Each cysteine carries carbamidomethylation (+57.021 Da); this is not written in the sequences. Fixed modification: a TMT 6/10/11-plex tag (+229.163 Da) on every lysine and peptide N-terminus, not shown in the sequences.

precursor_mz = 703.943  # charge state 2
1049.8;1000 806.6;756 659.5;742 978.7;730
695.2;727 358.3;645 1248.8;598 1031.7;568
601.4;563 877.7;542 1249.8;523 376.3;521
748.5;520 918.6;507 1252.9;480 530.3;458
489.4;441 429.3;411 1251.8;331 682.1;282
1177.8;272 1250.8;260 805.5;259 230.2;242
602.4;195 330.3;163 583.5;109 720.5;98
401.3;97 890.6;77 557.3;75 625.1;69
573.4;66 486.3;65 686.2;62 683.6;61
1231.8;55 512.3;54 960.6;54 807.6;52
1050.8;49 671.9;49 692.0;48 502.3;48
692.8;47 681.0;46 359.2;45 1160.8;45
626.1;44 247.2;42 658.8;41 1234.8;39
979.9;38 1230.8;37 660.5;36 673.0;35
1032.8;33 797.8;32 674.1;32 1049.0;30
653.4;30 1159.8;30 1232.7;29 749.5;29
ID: QATAFGLLK (0.99)
Mods: only the fixed ones
Formula: C60[13C]8H113N13[15N]2O16
Calculated mass: 1405.8699 Da
Share of listed intensity explained: 71%
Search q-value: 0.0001
Protein's organism: Homo sapiens
Measured neutral mass: 1405.871 Da
Ion assignments: 376.3 = y1; 489.4 = y2; 659.5 = y4; 806.6 = y5; 877.7 = y6; 978.7 = y7; 1049.8 = y8; 358.3 = b1; 429.3 = b2; 530.3 = b3; 601.4 = b4; 748.5 = b5; 805.5 = b6; 918.6 = b7; 1031.7 = b8; 960.6 = y7-18; 512.3 = b3-18; 583.5 = b4-18; 330.3 = a1; 401.3 = a2; 502.3 = a3; 573.4 = a4; 720.5 = a5; 890.6 = a7; 695.2 = precursor-18^2+; 660.5 = y4 isotope; 749.5 = b5 isotope; 807.6 = y5 isotope; 979.9 = y7 isotope; 1050.8 = y8 isotope

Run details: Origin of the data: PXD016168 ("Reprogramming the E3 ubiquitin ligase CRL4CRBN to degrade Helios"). organism=Homo sapiens. Recorded for this sample: run type: fraction series; strain: Jurkat; material: cells; health: T-cell acute lymphoblastic leukemia cell line; time: 4 hours; tmt channels: vehicle (DMSO) x3, ALV1 1 µM, ALV2 1 µM; fraction: 19. The digesting enzyme was trypsin. Acquisition details: instrument Orbitrap Fusion Lumos, fragmentation CID. Fragment tolerance: 0.5 m/z.